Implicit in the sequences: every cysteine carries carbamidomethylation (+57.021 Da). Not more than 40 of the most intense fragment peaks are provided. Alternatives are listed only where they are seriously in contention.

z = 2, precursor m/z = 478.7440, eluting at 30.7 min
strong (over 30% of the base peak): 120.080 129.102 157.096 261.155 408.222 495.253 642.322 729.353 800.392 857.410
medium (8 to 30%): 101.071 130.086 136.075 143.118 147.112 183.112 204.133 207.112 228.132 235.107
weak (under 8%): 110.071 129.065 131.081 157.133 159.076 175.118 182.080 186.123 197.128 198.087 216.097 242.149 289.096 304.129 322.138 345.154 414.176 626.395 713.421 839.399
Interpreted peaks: {"internal-GA-CO": 101.07, "imm. F": 120.08, "internal-GA": 129.07, "a2": 129.10, "y1-NH3": 130.09, "internal-AS-CO": 131.08, "y1": 147.11, "b2": 157.10, "internal-AS": 159.08, "y2-H2O": 186.12, "internal-GAS-H2O": 198.09, "y2": 204.13, "internal-SF-CO": 207.11, "internal-GAS": 216.10, "b3": 228.13, "internal-SF": 235.11, "y3": 261.16, "internal-SFS-H2O": 304.13, "internal-SFS": 322.14, "y4": 408.22, "y5": 495.25, "y6": 642.32, "y7": 729.35, "y8": 800.39, "y9-H2O": 839.40, "y9": 857.41}
Suggested sequence: VGASFSFGGK - almost certain, 99%
Modified residues: none
Formula: C44H65N11O13
Calculated mass: 955.4763 Da
Precursor error: -3.0 ppm
Species: Homo sapiens

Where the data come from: Sampled organism(s): Homo sapiens. The sample: run type: fraction series; strain: MHCC97H; material: cells; health: hepatocellular carcinoma; method: Q Exactive, data-dependent LC-MS/MS. Fragment ions were generated by HCD.